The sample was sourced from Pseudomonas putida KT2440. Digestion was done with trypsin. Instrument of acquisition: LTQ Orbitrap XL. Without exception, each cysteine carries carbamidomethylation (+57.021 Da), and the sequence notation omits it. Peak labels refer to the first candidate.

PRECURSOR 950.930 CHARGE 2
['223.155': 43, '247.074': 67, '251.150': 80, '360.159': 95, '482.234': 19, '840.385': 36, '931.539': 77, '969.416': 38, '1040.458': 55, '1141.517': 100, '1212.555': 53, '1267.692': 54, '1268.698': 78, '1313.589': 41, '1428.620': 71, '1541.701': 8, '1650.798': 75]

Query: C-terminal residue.
Arginine, i.e. R.

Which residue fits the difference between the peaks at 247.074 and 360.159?
The residue mass of leucine or isoleucine (L/I) is 113.084, which matches the gap of 113.085.

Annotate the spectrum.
{"y4": 482.234, "y8": 840.385, "y9": 969.416, "y11": 1141.517, "y12": 1212.555, "y13": 1313.589, "y14": 1428.620, "y15": 1541.701, "b2": 247.074, "b3": 360.159}

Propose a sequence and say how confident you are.
MDIIDTAATESAAEGYSR (strong)